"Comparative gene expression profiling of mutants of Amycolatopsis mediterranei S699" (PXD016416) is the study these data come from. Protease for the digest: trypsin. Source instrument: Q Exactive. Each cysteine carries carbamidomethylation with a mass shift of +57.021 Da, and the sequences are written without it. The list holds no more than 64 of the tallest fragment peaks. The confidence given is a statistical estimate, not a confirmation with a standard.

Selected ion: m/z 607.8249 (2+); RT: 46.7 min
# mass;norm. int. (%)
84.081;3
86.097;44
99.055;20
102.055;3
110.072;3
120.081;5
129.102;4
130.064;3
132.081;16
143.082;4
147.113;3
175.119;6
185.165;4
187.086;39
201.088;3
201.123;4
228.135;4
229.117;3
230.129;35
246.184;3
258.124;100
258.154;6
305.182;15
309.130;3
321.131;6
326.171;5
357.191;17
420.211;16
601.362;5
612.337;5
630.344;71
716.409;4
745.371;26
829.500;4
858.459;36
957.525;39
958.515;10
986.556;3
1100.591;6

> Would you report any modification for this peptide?
No, nothing to report.

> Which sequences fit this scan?
AWVLDPIDGTK [firm]

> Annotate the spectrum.
84.081 immonium K-NH3, 86.097 immonium L/I, 129.102 y1-H2O, 147.113 y1, 201.123 internal LD-CO, 229.117 internal LD, 230.129 a2, 258.124 b2, 305.182 y3, 326.171 internal LDP, 357.191 b3, 420.211 y4, 612.337 y6-H2O, 630.344 y6, 745.371 y7, 858.459 y8, 957.525 y9

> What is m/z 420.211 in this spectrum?
The signal at m/z 420.211 is annotated y4: the last 4 residues (DGTK), charge 1+.

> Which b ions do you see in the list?
b2 and b3.